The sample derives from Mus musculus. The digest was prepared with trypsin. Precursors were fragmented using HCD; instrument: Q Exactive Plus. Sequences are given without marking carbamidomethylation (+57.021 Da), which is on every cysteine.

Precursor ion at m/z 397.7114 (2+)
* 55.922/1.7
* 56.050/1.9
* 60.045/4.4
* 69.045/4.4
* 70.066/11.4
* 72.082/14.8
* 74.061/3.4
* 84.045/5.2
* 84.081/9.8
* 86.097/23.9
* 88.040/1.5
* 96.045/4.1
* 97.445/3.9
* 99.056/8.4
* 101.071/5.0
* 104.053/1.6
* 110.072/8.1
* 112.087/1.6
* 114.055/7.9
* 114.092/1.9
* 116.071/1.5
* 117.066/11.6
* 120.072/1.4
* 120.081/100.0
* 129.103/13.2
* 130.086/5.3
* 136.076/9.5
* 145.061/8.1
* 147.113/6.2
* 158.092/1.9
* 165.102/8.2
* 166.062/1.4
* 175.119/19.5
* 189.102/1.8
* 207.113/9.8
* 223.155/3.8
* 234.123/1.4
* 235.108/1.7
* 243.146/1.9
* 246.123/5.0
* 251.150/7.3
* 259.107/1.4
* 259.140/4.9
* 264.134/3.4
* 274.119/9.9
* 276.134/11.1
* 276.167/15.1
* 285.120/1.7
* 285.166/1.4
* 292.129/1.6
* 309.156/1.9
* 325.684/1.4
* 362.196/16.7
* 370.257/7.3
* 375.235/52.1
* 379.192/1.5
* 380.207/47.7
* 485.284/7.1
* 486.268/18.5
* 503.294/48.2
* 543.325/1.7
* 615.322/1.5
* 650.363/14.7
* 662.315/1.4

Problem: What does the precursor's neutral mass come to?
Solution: Evaluating 2 × (m/z − 1.00728) gives 793.408 Da.

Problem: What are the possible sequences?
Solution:
1. GSFQVTR - 98%

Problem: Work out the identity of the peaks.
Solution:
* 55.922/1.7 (?)
* 56.050/1.9 (?)
* 60.045/4.4 (S immonium)
* 69.045/4.4 (?)
* 70.066/11.4 (?)
* 72.082/14.8 (V immonium)
* 74.061/3.4 (T immonium)
* 84.045/5.2 (Q-NH3 immonium)
* 84.081/9.8 (?)
* 86.097/23.9 (?)
* 88.040/1.5 (?)
* 96.045/4.1 (?)
* 97.445/3.9 (?)
* 99.056/8.4 (?)
* 101.071/5.0 (Q immonium)
* 104.053/1.6 (?)
* 110.072/8.1 (?)
* 112.087/1.6 (R-NH3 immonium)
* 114.055/7.9 (?)
* 114.092/1.9 (?)
* 116.071/1.5 (?)
* 117.066/11.6 (a2)
* 120.072/1.4 (?)
* 120.081/100.0 (F immonium)
* 129.103/13.2 (?)
* 130.086/5.3 (?)
* 136.076/9.5 (?)
* 145.061/8.1 (b2)
* 147.113/6.2 (?)
* 158.092/1.9 (y1-NH3)
* 165.102/8.2 (?)
* 166.062/1.4 (?)
* 175.119/19.5 (y1)
* 189.102/1.8 (?)
* 207.113/9.8 (SF-CO internal)
* 223.155/3.8 (?)
* 234.123/1.4 (?)
* 235.108/1.7 (SF internal)
* 243.146/1.9 (y4-H2O(2+))
* 246.123/5.0 (?)
* 251.150/7.3 (?)
* 259.107/1.4 (?)
* 259.140/4.9 (y2-NH3)
* 264.134/3.4 (a3)
* 274.119/9.9 (b3-H2O)
* 276.134/11.1 (FQ internal)
* 276.167/15.1 (y2)
* 285.120/1.7 (?)
* 285.166/1.4 (?)
* 292.129/1.6 (b3)
* 309.156/1.9 (?)
* 325.684/1.4 (y5(2+))
* 362.196/16.7 (?)
* 370.257/7.3 (?)
* 375.235/52.1 (y3)
* 379.192/1.5 (?)
* 380.207/47.7 (?)
* 485.284/7.1 (y4-H2O)
* 486.268/18.5 (y4-NH3)
* 503.294/48.2 (y4)
* 543.325/1.7 (?)
* 615.322/1.5 (?)
* 650.363/14.7 (y5)
* 662.315/1.4 (?)

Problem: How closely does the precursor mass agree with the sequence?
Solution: theoretical_mz=397.7114; error=0.0 ppm.